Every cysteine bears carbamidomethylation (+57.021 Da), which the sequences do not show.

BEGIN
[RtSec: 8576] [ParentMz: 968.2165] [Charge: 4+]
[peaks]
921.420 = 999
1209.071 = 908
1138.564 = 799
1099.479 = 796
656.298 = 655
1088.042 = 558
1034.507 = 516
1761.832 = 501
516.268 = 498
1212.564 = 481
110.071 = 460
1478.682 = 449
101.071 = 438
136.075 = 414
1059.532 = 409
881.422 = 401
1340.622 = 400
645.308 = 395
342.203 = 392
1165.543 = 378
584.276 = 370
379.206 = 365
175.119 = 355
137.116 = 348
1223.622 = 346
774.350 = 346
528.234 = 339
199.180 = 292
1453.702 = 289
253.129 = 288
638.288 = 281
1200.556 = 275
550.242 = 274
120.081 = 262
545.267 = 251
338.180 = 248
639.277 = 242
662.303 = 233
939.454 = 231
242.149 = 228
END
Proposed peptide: VTHPGYDTGNGIQLPGTSGQQPSVGQQMIFEEHGFR
Certainty: 0.90
Modified residues: none
Elemental formula: C168H253N49O55S
Precursor mass error: +3.7 ppm
Explained intensity: 65%
Bond coverage: 15 of 35
Protein match: Fibronectin (FN1, P02751)
Observed mass: 3868.837 Da
Order not fixed by the main ion series: V1-H3, P4-G11, P15-Q21, P22-V24, G25-Q27, G34-F35
Assignments: 101.07 -> Imm-Q, 110.07 -> Imm-H, 120.08 -> Imm-F, 136.08 -> Imm-Y, 175.12 -> y1, 242.15 -> int(IQ), 338.18 -> b3, 379.21 -> y3, 516.27 -> y4, 550.24 -> b11^2, 645.31 -> y5, 662.30 -> b13-17^2, 774.35 -> y6, 881.42 -> y15^2, 921.42 -> y7, 1034.51 -> y8, 1099.48 -> b11, 1165.54 -> y9, 1200.56 -> y22-17^2, 1209.07 -> y22^2, 1212.56 -> b12, 1340.62 -> b13, 1453.70 -> b14, 1478.68 -> y12, 1761.83 -> y15

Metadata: Sample: Homo sapiens. Sample details: material: breast tumour tissue (FFPE) spiked with super-SILAC mix. Fragmentation was carried out by HCD.